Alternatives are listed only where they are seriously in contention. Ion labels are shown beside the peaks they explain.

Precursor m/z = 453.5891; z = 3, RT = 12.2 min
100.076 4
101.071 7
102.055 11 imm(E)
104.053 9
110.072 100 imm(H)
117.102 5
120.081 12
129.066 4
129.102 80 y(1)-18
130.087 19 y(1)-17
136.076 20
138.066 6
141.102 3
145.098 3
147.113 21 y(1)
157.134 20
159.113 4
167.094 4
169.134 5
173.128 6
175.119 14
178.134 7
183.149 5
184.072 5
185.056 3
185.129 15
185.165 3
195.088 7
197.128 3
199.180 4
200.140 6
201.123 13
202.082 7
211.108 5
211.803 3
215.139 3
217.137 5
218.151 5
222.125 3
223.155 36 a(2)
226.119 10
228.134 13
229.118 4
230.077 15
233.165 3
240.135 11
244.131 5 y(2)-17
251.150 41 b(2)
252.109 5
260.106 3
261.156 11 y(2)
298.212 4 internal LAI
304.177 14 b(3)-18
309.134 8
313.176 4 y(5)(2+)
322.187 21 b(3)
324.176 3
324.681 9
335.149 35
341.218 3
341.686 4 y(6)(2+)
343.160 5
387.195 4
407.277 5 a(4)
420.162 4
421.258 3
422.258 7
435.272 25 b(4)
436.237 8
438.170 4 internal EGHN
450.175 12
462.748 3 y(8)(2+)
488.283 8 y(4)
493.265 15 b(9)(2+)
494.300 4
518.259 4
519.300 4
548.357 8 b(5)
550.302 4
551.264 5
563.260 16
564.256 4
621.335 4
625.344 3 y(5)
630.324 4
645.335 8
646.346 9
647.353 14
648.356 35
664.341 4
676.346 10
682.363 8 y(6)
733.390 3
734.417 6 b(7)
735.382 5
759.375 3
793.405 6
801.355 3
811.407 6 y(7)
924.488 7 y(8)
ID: HLAILEGHNINK (confidence 99%)
Modified residues: none | Molecular formula: C60H99N19O17 | Error: -0.9 ppm | Explained intensity: 46% | Cleavages seen: 10 of 11 | Protein: Methionine--tRNA ligase, cytoplasmic (MES1, P00958) | Position in protein: 715-726 | Organism: Saccharomyces cerevisiae | Neutral mass: 1357.745 Da | Residues the ladder does not order: H1-L2

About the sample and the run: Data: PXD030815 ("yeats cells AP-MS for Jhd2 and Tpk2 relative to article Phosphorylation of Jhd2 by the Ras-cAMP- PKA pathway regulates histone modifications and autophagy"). Species: Saccharomyces cerevisiae. Sample conditions: material: affinity-purified protein complexes from cell lysate; medium: YPD rich medium; time: grown to OD600 1.0; extract: anti-FLAG or IgG bead affinity purification, on-bead trypsin digest. Digestion protease: trypsin. Fragmentation was carried out by HCD, with Q Exactive HF as the instrument.